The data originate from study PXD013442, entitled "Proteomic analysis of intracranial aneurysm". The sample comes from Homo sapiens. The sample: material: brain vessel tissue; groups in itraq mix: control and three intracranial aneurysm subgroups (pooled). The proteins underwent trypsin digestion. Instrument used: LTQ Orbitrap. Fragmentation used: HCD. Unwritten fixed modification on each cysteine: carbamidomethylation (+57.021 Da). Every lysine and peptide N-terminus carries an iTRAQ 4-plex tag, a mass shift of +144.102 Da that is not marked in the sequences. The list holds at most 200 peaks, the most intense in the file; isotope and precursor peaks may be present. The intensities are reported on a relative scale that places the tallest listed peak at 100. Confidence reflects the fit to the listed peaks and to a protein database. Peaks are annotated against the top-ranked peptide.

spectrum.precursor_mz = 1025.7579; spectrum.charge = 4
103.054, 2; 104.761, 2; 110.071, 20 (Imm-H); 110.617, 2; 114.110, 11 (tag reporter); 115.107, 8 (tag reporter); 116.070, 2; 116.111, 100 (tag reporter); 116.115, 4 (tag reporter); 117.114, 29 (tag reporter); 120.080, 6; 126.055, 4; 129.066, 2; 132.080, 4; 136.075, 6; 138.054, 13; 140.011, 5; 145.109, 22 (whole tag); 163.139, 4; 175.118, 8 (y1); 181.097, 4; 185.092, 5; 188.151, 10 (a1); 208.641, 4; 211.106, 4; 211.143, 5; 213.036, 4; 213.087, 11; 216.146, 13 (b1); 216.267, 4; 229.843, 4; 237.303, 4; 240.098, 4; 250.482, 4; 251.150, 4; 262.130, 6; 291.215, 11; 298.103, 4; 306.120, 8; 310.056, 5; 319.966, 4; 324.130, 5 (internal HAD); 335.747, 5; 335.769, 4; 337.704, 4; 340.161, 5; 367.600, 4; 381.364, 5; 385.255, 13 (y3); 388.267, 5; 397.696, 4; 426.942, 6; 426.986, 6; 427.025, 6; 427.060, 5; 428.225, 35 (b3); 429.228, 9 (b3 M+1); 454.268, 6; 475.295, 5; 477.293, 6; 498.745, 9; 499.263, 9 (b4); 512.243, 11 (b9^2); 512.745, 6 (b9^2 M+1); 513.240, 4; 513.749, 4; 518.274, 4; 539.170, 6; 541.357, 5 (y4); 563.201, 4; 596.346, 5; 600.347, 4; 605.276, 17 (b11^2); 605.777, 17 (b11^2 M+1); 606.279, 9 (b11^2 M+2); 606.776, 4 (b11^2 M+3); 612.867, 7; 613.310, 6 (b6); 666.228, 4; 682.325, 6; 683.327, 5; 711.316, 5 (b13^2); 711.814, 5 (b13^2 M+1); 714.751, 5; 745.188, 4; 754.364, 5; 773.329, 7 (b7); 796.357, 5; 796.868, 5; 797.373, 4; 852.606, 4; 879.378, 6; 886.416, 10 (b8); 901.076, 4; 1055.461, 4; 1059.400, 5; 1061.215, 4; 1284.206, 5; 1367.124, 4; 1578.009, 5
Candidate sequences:
1. APDAGGCLHADPDLGVLCPTGCQLQEALLQQERPIR | 0.90
Elemental formula: C170[13C]3H283N52[15N]O56S3; Theoretical neutral mass: 4099.0159 Da; Explained intensity: 52%; Backbone bonds with an ion: 12 of 35; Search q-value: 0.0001; Organism: Homo sapiens; Stretches of unproven order: P2-D3, A10-D11, P12-D13, L14-E32, P34-I35